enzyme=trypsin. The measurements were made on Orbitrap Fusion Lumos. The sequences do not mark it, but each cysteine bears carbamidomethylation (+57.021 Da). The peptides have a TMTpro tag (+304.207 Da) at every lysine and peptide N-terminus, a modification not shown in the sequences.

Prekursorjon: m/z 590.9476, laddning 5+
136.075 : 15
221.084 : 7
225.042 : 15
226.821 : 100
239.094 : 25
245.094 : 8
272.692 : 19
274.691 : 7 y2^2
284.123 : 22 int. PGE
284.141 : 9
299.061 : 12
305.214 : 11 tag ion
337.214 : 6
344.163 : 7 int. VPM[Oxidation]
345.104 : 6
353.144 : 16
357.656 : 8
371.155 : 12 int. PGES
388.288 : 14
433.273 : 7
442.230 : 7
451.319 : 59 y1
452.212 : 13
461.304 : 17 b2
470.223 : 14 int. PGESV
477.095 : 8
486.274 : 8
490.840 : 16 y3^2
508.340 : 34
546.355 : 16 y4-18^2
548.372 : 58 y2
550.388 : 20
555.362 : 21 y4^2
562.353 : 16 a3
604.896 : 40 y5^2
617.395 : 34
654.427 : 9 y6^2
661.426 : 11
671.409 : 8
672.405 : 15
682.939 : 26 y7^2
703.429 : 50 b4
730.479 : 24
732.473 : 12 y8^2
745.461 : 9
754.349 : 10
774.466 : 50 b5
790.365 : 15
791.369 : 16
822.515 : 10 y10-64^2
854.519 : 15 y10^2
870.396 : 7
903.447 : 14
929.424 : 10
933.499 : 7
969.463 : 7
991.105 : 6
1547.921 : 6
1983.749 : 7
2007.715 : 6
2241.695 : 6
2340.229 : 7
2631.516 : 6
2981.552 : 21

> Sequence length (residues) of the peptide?
The peptide has 20 residues.

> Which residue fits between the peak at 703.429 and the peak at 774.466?
Gap 71.037: alanine (A), residue mass 71.037.

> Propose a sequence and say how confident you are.
GVELAPGESVPM[Oxidation]VGVVEKPK (high, 99%)

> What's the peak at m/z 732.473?
m/z 732.473 is due to y8^2, that is, the last 8 residues (VGVVEKPK), charge 2+.

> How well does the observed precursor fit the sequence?
A theoretical m/z of 590.9479 puts the error at -0.5 ppm.

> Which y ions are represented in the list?
y1, y2, y3, y4, y5, y6, y7, y8 and y10.